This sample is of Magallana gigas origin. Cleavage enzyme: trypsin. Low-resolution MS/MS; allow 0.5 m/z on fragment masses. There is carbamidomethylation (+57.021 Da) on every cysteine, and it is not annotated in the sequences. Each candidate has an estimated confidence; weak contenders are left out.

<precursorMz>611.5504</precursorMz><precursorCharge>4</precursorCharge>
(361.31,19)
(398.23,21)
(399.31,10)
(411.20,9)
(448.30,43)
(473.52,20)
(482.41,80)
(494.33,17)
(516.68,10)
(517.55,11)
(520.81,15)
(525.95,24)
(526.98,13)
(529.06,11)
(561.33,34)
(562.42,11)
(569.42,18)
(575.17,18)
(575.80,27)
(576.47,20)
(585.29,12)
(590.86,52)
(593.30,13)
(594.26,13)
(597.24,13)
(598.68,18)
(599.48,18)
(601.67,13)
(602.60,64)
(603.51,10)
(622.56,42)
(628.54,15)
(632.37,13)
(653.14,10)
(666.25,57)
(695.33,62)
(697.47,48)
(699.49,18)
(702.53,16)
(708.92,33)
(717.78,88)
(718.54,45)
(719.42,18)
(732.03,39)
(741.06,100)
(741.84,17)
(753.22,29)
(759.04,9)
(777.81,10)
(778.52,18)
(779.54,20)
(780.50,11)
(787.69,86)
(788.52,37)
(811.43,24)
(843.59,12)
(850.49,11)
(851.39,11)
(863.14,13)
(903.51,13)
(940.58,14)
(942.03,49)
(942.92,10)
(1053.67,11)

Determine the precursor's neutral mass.
Mass (neutral) 2442.172 Da, computed as (m/z − 1.00728) × 4.

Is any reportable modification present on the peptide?
Nope.

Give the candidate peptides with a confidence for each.
VHHQACSTLDPFSPFSALSSVR
Confidence: very strong

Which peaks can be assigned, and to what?
361.31 -> y3 | 448.30 -> y4 | 482.41 -> y9²⁺ | 525.95 -> y10²⁺ | 561.33 -> y5 | 562.42 -> y5 13C | 632.37 -> y6 | 666.25 -> b18³⁺ | 695.33 -> b19³⁺ | 697.47 -> b12²⁺ | 732.03 -> b13-H2O²⁺ | 741.06 -> b13²⁺ | 863.14 -> b15²⁺ | 942.03 -> b17²⁺

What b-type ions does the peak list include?
b12, b13, b15, b17, b18 and b19.

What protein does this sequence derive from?
Methylcrotonoyl-CoA carboxylase subunit alpha, mitochondrial (CGI_10023847, K1RSA6), residues 1263 to 1284; number of other genes with the same peptide: 2.

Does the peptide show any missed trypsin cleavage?
Zero.

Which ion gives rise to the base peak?
Ion: b13²⁺. m/z: 741.06. Corresponds to the first 13 residues (VHHQACSTLDPFS), charge 2+.